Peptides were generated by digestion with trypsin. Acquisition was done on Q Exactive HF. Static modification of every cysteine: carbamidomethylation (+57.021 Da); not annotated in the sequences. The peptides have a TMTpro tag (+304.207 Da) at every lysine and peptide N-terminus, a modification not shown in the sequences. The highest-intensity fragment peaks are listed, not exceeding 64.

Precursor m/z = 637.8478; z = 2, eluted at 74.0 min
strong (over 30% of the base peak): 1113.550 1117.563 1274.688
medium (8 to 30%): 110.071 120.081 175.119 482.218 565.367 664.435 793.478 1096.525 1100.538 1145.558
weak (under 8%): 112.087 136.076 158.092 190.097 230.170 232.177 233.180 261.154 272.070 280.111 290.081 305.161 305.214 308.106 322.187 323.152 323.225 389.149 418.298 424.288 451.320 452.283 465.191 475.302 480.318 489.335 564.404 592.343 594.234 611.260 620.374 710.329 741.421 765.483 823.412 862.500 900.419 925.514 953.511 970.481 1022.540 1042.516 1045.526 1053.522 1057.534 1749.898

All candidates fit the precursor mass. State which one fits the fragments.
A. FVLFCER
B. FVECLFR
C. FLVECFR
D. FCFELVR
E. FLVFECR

Best fit: C

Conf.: 0.99
Labelled peaks:
mz,ion
112.087,R-NH3 immonium
120.081,F immonium
158.092,y1-NH3+
175.119,y1+
305.161,y2-NH3+
305.214,intact tag
322.187,y2+
424.288,a1+
452.283,b1+
465.191,y3-NH3+
482.218,y3+
565.367,b2+
594.234,y4-NH3+
611.260,y4+
664.435,b3+
710.329,y5+
765.483,a4+
793.478,b4+
823.412,y6+
925.514,a5+
953.511,b5+
1274.688,p+